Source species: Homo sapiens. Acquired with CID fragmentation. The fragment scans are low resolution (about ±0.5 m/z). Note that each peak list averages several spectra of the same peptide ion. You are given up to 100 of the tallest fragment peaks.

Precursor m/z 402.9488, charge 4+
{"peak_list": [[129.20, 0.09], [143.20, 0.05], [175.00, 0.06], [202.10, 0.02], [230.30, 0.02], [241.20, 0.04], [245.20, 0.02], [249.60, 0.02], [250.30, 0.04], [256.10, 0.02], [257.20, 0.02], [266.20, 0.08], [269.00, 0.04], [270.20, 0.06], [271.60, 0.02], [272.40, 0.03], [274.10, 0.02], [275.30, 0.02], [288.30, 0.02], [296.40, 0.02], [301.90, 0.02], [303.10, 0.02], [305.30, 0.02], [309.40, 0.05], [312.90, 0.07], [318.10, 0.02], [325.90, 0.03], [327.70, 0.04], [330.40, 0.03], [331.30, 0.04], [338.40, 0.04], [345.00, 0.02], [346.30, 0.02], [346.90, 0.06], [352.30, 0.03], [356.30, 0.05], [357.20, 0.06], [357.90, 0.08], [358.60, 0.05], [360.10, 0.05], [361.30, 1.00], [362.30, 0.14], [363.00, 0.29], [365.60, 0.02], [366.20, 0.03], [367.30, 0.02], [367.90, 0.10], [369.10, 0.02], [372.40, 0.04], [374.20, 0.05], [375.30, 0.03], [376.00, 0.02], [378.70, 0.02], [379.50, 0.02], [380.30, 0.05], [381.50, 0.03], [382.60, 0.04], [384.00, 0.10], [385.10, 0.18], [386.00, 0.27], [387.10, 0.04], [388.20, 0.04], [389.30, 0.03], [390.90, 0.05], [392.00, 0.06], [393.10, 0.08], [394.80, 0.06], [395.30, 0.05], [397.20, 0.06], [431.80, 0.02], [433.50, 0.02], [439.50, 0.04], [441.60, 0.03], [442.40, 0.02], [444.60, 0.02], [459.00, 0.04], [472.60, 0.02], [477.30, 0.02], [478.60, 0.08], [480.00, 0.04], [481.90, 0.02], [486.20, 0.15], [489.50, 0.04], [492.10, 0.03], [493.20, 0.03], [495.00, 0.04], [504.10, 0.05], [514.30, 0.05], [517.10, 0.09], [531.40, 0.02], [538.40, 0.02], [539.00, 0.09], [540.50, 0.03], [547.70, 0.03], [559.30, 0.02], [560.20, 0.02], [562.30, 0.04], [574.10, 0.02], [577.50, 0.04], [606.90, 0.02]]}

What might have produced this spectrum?
1. SCHLAM(+15.99)APNHAVVSR 0.90

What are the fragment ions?
y5++ at 266.20, y3 at 361.30, y3 M+1 at 362.30, b11+++ at 384.00

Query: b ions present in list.
b11.

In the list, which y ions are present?
y3 and y5.

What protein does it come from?
Lactotransferrin (LTF, P02788), residues 607 to 621.